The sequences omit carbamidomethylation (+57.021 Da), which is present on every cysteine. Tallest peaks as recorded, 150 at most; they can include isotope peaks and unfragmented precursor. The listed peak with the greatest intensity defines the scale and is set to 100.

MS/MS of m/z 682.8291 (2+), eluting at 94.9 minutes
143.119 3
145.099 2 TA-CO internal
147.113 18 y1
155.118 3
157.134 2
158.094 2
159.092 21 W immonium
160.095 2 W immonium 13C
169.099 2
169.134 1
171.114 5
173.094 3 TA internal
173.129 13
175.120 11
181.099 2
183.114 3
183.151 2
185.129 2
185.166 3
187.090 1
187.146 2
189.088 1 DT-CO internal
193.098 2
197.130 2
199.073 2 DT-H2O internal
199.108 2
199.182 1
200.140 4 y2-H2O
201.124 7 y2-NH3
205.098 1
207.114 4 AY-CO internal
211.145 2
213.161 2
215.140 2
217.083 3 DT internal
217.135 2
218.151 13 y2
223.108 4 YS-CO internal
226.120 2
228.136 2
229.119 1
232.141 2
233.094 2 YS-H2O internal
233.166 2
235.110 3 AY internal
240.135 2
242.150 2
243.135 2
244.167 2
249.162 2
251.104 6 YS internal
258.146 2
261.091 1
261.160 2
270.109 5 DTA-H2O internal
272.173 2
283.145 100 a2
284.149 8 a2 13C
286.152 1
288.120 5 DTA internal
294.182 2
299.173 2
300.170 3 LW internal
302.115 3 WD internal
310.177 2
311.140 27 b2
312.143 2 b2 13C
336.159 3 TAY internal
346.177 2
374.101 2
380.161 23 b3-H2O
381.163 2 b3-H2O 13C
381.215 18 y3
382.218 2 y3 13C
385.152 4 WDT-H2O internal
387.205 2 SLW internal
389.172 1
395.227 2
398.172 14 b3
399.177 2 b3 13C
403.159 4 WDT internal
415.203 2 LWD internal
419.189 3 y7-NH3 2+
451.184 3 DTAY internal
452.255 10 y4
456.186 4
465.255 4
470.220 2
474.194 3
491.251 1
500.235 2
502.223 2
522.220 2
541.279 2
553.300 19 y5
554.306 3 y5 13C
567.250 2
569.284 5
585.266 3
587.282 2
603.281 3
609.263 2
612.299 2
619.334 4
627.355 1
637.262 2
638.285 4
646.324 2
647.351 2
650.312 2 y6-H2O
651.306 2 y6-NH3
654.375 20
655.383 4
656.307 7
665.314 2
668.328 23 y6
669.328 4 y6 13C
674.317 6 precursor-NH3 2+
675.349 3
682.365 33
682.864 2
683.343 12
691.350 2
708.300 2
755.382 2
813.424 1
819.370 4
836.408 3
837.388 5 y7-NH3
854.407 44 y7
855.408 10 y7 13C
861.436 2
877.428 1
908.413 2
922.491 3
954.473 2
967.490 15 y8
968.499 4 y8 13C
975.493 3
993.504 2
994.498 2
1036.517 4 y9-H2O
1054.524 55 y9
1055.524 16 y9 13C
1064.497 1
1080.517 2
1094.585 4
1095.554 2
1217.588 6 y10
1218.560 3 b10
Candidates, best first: {"FYSLWDTAYAK": "confident, 99%"}
Elemental formula: C67H89N13O18 | Calculated monoisotopic mass: 1363.6449 Da | Precursor mass error: -0.9 ppm | Bond coverage: 10 of 10 | Order not fixed by the main ion series: none

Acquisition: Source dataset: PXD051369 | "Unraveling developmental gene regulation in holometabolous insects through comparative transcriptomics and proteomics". Organism of origin: Bombyx mori. Cleaved with trypsin. Mass spectrometer: Orbitrap Exploris 480. Fragmentation method: HCD.